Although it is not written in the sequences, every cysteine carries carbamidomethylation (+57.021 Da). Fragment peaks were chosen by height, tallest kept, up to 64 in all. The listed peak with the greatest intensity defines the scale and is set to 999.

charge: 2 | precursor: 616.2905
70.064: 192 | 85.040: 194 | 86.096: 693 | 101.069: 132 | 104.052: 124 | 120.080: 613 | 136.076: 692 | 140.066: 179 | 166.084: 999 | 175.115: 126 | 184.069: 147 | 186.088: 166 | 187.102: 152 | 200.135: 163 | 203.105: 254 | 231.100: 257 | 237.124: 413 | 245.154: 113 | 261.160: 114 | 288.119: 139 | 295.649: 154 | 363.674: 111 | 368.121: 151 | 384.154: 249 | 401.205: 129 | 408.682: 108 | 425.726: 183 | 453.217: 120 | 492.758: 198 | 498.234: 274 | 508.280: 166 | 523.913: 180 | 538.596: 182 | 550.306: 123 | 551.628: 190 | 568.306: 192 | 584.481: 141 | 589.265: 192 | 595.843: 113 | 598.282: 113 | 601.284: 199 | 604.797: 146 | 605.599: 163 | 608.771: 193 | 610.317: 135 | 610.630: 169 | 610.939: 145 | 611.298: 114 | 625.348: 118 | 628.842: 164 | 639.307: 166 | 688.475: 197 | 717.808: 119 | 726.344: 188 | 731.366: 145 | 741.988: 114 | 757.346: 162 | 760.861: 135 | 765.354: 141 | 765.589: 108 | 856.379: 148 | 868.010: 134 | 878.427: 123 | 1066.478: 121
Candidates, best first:
  TEGINIGYM[+15.9949]AF - 99%
Mods: oxidation on M9; Chemical formula: C55H82N12O18S; Calculated monoisotopic mass: 1230.5591 Da; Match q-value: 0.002; Termini: one end was not made by the enzyme; Order not shown by the fragments: T1-E2, N5-Y8
Labelled peaks:
86.096 → imm(L/I)
104.052 → imm(M)
120.080 → imm(F)
136.076 → imm(Y)
166.084 → y1
203.105 → a2
231.100 → b2
237.124 → y2
288.119 → b3
384.154 → y3
401.205 → b4
610.317 → b6-H2O
611.298 → b6-NH3
1066.478 → b10

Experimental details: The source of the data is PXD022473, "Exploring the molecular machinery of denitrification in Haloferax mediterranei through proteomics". Species: Haloferax mediterranei ATCC 33500. Conditions of this sample: strain: R-4 (ATCC 33500); material: membrane fraction (detergent micelles); genotype: wild type; treatment: anaerobic with 50 mM nitrate (denitrifying); time: 6 days anaerobic incubation; medium: 20% salt water with 0.5% yeast extract; extract: Triton X-100 solubilised membrane proteins; method: reversed-phase peptide LC, positive ESI QTOF, Auto MS/MS. Proteolysis: trypsin. Fragmented by CID.